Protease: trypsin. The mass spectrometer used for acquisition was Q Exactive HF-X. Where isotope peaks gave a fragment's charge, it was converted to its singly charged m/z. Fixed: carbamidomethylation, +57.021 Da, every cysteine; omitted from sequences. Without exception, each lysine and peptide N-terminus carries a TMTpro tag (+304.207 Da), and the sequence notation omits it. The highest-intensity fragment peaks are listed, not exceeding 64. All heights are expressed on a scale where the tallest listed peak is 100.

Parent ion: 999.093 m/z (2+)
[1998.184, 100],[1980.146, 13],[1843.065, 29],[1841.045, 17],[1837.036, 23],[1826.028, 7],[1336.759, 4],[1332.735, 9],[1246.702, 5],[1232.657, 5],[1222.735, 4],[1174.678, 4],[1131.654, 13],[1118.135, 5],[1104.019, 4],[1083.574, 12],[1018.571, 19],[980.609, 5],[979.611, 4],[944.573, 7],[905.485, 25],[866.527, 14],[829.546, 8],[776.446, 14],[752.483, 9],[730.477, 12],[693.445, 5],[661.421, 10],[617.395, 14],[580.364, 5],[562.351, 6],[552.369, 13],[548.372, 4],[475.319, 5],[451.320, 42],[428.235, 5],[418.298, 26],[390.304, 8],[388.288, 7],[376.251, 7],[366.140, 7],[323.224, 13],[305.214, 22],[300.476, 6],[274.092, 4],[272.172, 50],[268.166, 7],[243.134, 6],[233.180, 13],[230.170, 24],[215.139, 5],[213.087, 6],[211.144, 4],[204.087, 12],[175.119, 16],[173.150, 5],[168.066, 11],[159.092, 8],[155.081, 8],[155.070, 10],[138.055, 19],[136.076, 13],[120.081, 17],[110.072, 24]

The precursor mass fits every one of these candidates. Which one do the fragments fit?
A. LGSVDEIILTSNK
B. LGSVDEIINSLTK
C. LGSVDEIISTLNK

It is B, LGSVDEIINSLTK.

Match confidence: 99%
Peaks accounted for: {"y1+": 451.320, "b1+": 418.298, "b6+": 905.485, "cleaved tag": 305.214, "b7+": 1018.571, "y5+": 866.527, "b5+": 776.446, "y2+": 552.369, "b8+": 1131.654, "b4+": 661.421, "y4+": 752.483, "b10+": 1332.735, "a1+": 390.304, "b3+": 562.351, "b2+": 475.319, "y6+ M+1": 980.609, "y6+": 979.611, "y9+": 1336.759}